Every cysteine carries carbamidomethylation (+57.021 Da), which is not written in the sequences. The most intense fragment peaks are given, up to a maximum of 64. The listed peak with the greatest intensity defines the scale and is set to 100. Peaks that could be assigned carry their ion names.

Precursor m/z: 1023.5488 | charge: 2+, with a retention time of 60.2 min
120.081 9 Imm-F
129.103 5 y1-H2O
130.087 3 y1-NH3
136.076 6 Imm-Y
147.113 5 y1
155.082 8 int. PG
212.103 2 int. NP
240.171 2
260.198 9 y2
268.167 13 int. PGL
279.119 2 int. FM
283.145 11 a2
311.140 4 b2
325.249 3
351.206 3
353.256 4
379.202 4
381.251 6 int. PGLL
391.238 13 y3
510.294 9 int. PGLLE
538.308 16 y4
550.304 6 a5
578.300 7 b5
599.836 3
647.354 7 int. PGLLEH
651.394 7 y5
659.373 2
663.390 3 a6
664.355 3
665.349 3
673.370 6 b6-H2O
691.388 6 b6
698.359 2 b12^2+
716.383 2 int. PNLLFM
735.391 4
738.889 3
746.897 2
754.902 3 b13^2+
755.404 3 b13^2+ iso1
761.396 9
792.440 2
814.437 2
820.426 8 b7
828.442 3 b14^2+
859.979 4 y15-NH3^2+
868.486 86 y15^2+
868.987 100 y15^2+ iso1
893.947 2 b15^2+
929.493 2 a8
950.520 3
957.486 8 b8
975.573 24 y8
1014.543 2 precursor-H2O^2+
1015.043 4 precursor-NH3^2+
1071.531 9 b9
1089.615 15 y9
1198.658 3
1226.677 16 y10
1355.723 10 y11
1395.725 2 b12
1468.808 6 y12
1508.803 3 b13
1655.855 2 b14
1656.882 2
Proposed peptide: FYPGLLEHNPNLLFMLK (99%)
Molecular formula: C99H148N22O23S | Calculated mass: 2045.0808 Da | Precursor mass error: +1.1 ppm | Matched intensity: 89% | Bond coverage: 11 of 16 | Protein: Ran-binding protein 10 (RANBP10, Q6VN20) | Organism: Homo sapiens | Measured neutral mass: 2045.083 Da | Order not fixed by the main ion series: F1-Y2, P3-L5, P10-L12

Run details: The material is from Homo sapiens. The digesting enzyme was trypsin. Ions fragmented via HCD.